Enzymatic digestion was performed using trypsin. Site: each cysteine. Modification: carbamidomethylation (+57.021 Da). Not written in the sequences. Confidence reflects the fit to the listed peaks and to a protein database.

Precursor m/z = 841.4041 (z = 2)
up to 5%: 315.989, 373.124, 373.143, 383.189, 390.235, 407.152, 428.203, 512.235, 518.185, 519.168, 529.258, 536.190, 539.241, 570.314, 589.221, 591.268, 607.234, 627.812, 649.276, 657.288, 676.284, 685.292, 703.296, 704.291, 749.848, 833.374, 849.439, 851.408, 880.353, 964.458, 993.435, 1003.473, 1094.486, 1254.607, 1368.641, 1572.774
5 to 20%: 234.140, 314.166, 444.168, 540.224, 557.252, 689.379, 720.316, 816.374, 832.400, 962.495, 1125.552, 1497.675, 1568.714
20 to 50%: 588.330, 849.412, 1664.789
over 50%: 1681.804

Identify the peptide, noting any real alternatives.
IAENEYLCTPTGVSK
Conf.: 99%

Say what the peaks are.
* 1681.804 = prec
* 588.330 = y_6
* 849.412 = y_8
* 557.252 = b_5
* 962.495 = y_9
* 832.400 = prec-18^2
* 720.316 = b_6
* 689.379 = y_7
* 1497.675 = y_13
* 1125.552 = y_10
* 540.224 = b_5-17
* 1568.714 = y_14
* 816.374 = b_7-17
* 314.166 = b_3
* 444.168 = AENE internal
* 703.296 = b_6-17
* 390.235 = y_4
* 1368.641 = y_12
* 529.258 = a_5
* 570.314 = y_6-18
* 1254.607 = y_11
* 993.435 = b_8
* 407.152 = NEY internal
* 539.241 = b_5-18
* 1094.486 = b_9
* 627.812 = y_11^2

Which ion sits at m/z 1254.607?
m/z 1254.607 corresponds to y_11, i.e. the last 11 residues (EYLCTPTGVSK), charge 1+.